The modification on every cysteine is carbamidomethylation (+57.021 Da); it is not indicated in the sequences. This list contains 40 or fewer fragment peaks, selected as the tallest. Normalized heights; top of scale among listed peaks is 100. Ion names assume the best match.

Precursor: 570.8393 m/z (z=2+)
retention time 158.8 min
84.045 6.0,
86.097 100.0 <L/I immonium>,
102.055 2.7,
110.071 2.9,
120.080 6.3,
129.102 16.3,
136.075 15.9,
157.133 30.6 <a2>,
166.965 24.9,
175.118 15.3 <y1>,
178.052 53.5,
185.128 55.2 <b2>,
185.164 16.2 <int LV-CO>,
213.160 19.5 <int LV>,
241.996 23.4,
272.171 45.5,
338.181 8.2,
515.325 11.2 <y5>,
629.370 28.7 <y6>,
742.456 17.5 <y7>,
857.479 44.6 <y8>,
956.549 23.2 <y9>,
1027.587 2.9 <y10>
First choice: LAVDLNGLVAR 99%
Precursor mass error: -1.9 ppm
Share of listed intensity explained: 64%
Bond coverage: 7 of 10
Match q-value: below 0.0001
Measured neutral mass: 1139.664 Da

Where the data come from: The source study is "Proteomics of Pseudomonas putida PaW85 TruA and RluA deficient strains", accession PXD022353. In terms of species, the sample is from Pseudomonas putida KT2440. The enzyme used for digestion was trypsin. The experiment used LTQ Orbitrap XL as its mass spectrometer.